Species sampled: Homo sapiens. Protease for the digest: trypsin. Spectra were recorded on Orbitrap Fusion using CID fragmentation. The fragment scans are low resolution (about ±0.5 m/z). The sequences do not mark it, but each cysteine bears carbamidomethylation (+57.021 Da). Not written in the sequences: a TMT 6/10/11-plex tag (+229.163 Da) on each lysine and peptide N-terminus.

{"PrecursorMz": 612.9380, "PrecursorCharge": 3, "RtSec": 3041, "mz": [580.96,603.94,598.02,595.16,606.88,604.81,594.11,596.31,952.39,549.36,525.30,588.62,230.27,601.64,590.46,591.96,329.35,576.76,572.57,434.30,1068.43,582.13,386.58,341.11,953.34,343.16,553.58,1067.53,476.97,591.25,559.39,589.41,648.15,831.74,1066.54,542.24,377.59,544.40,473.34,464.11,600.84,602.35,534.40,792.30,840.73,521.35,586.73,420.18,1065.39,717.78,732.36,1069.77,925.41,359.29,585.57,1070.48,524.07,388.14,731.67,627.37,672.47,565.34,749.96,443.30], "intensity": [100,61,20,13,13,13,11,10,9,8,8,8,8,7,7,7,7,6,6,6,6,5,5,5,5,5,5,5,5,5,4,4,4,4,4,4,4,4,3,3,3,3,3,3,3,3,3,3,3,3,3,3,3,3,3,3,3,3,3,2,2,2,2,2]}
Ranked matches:
- ASHCSICDNCVER [fair, 70%]
- ASHCSLCDNCVER [speculative, 25%]
Neutral mass: 1835.792 Da
Identified fragments (best match): 443.30 = b6^2+, 525.30 = b3, 576.76 = y9^2+, 580.96 = b8^2+, 606.88 = precursor-H2O^3+, 792.30 = y6, 952.39 = y7, 953.34 = y7 iso1, 1065.39 = y8